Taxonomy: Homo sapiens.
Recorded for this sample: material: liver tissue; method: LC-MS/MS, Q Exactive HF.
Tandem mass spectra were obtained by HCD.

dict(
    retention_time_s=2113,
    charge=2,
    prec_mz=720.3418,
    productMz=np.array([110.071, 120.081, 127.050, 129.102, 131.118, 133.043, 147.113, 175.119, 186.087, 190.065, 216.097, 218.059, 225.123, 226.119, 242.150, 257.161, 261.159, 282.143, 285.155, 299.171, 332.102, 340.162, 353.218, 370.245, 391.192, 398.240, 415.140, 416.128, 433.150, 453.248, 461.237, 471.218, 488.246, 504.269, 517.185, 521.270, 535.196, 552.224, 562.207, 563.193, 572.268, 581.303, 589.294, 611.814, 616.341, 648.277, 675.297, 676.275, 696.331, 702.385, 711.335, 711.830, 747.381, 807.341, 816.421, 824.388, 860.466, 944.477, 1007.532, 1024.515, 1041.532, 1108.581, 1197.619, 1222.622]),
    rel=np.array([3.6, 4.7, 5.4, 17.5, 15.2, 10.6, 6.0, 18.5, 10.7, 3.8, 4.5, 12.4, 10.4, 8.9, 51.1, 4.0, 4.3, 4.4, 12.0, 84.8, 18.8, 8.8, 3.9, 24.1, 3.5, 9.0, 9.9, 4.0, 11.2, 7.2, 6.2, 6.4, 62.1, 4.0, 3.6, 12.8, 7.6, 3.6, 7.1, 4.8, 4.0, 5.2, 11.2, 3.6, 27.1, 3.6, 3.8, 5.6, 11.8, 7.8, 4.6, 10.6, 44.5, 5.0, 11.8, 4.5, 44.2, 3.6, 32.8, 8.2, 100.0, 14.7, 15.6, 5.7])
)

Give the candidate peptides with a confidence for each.
C(+57.02)GNTFLMKPSER [99%]

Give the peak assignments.
120.081 (Imm-F), 133.043 (a1), 175.119 (y1), 190.065 (a2), 216.097 (internal NT), 218.059 (b2), 261.159 (internal FL), 332.102 (b3), 391.192 (y3), 415.140 (b4-H2O), 433.150 (b4), 471.218 (y4-NH3), 488.246 (y4), 504.269 (y8^2), 562.207 (b5-H2O), 563.193 (b5-NH3), 611.814 (y10^2), 616.341 (y5), 675.297 (b6-H2O), 676.275 (b6-NH3), 711.335 (prec-H2O^2), 711.830 (prec-NH3^2), 747.381 (y6), 860.466 (y7), 1007.532 (y8), 1108.581 (y9), 1222.622 (y10)
Likely interfering peptide: IQGVPQNIQDQAK, 2+, precursor 719.89. Ions: 147.113 (y1), 242.150 (b2), 299.171 (b3), 398.240 (b4), 461.237 (y4), 589.294 (y5), 816.421 (y7), 944.477 (y8), 1041.532 (y9), 1197.619 (y11)